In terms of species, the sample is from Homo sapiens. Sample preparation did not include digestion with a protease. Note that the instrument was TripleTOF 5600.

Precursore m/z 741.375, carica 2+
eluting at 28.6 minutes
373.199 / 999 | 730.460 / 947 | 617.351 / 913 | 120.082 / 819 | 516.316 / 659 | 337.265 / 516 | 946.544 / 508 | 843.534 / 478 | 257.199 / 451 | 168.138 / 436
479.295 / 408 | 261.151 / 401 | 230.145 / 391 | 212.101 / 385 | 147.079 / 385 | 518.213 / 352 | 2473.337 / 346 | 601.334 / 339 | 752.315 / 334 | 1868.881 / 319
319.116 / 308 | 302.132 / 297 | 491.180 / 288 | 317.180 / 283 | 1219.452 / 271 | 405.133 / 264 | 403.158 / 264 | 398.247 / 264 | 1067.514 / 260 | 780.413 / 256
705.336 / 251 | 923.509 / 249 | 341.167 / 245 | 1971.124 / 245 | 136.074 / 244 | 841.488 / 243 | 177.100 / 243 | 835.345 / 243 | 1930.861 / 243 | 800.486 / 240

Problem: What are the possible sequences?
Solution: SDFDACLITKAGLQ
Posterior probability: 99%
Competing matches: none close

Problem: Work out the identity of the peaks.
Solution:
m/z 147.079: y1
m/z 317.180: y3
m/z 516.316: y5
m/z 617.351: y6
m/z 730.460: y7
m/z 843.534: y8
m/z 946.544: y9
m/z 752.315: b7
m/z 120.082: Imm-F

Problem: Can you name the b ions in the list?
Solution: b7.

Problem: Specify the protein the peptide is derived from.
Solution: CD59 glycoprotein (CD59, P13987), residues 46 to 59.

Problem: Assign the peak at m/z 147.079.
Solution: At m/z 147.079 the ion is y1, which denotes the last residue (Q), charge 1+.